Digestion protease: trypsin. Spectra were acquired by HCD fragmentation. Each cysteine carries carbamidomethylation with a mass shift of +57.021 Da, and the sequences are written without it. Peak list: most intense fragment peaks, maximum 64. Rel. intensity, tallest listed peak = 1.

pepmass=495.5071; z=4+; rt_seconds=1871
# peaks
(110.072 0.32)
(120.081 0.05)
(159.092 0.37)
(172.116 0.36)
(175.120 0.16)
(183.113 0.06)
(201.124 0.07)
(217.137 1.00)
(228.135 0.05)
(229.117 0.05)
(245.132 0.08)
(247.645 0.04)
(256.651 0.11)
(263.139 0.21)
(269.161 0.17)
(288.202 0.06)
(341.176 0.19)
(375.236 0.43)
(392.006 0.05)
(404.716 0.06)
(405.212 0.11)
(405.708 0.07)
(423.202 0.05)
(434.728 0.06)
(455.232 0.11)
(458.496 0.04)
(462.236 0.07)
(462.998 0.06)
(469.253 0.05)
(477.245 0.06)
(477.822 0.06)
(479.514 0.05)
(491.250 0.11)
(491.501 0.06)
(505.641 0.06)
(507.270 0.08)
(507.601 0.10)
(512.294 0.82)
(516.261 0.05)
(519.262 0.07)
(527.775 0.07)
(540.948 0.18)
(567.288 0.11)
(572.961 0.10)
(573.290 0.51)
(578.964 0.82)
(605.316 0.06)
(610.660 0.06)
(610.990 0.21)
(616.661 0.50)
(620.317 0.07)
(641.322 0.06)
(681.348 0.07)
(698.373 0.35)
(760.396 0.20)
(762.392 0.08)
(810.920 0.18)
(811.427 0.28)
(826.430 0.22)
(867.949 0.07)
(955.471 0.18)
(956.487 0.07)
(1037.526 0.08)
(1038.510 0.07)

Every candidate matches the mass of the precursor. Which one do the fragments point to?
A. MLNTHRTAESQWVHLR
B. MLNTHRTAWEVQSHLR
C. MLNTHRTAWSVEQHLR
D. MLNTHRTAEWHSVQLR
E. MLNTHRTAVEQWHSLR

E, namely MLNTHRTAVEQWHSLR. Matched b and y ions by option: 11 for A, 14 for B, 12 for C, 11 for D and 18 for E.

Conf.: firm
Assigned peaks: a2 217.137 | y4 512.294 | y14 3+ 578.964 | y15 3+ 616.661 | y3 375.236 | Imm-W 159.092 | y5 698.373 | Imm-H 110.072 | y13 2+ M+1 811.427 | y6 826.430 | y12 2+ 760.396 | y5-NH3 2+ 341.176 | y13 2+ 810.920 | y13 3+ 540.948 | y7 955.471 | y1 175.120 | precursor-NH3 4+ 491.250 | y4 2+ 256.651 | y6-NH3 2+ 405.212 | y12 3+ M+1 507.601 | b2 245.132 | y12 3+ 507.270 | y8-NH3 1037.526 | y14 2+ 867.949 | y5-NH3 681.348 | internal SL 201.124 | y8 2+ 527.775 | y8-NH3 2+ 519.262 | internal SL-H2O 183.113 | y2 288.202 | y6-H2O 2+ 404.716 | precursor-NH3 4+ M+1 491.501 | b11 2+ 641.322 | internal LN 228.135 | internal VE 229.117 | y4-H2O 2+ 247.645